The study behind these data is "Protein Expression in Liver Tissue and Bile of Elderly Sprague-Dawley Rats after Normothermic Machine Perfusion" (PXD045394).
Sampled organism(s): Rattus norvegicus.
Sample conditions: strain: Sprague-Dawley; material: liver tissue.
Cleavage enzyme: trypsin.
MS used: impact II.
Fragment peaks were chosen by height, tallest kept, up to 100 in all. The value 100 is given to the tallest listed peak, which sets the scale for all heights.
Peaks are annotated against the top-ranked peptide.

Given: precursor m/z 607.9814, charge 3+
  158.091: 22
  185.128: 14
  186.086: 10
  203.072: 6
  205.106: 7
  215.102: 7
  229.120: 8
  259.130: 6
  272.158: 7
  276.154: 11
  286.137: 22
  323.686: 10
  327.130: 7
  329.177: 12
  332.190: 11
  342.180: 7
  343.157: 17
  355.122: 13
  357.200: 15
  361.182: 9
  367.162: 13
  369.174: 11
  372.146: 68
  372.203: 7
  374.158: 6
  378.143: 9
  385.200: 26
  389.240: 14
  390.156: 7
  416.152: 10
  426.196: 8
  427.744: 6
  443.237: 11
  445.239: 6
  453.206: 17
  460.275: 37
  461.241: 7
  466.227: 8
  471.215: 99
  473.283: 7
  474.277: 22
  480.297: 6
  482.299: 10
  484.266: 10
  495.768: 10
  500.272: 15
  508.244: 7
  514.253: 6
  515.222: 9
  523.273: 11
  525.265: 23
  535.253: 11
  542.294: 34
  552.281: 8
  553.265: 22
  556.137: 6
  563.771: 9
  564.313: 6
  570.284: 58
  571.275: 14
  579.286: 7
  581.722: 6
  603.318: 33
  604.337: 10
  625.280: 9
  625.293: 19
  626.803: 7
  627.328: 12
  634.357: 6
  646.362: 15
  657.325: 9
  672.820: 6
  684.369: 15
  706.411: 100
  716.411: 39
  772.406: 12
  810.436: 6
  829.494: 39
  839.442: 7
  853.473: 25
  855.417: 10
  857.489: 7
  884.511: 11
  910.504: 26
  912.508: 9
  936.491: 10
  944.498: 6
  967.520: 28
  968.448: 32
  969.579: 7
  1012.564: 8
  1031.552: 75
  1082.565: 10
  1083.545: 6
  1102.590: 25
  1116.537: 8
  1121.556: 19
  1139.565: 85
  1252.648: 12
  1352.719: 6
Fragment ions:
y6	706.411
b5	471.215
y11	1139.565
b4	372.146
b6	570.284
y4	460.275
a6	542.294
y9	967.520
y8	910.504
y7	853.473
int GEV	286.137
b6-NH3	553.265
a2	158.091
y11-H2O	1121.556
b5-H2O	453.206
int IGDG	343.157
y3	389.240
int AL	185.128
b4-NH3	355.122
y12	1252.648
y2	276.154
b2	186.086
y9²⁺	484.266
b9	855.417
int GGFV	361.182
b12	1116.537
b6-H2O	552.281
y2-NH3	259.130
Candidate: NAGEVVIGDGGFVFALEK
Certainty: 0.99
Competing matches: none found
Mods: none
Calculated mass: 1820.9309 Da
Error: -4.7 ppm
Backbone bonds with an ion: 12 of 17
Cleavage: one end was not made by the enzyme